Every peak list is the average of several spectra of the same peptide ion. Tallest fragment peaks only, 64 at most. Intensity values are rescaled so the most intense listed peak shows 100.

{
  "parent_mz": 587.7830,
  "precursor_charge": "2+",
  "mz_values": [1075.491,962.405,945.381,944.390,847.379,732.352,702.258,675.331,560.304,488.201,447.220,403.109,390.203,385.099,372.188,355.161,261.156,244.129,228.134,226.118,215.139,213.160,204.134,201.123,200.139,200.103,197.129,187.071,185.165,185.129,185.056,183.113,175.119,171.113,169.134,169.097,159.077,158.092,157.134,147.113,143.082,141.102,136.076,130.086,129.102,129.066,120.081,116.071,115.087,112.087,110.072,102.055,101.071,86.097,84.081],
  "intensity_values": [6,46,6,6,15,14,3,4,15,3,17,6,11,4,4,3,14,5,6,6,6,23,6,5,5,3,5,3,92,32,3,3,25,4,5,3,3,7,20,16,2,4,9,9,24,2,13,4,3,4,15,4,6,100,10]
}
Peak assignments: 147.113 y1 +K; 261.156 y2 +N; 390.203 y3 +E; 447.220 y4 +G; 560.304 y5 +L; 675.331 y6 +D; 732.352 y7 +G; 847.379 y8 +N(+0.98); 962.405 y9 +N(+0.98); 1075.491 y10 +L; 213.160 b2 +VL; 129.102 y1-H2O; 130.086 y1-NH3; 244.129 y2-NH3; 372.188 y3-H2O; 944.390 y9-H2O; 945.381 y9-NH3; 185.165 a2; 159.077 int. GE-CO; 171.113 int. LG; 187.071 int. GE; 403.109 int. N(+0.98)N(+0.98)GD; 84.081 immonium K-NH3; 86.097 immonium L/I; 102.055 immonium E
What it could be:
1. VLN(+0.98)N(+0.98)GDLGENK (very high, 99%)
Monoisotopic mass: 1173.5513 Da
Explained intensity: 68%
Organism: Escherichia coli
Residues the ladder does not order: none

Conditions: The sample under study is from Escherichia coli. Frag. method: HCD.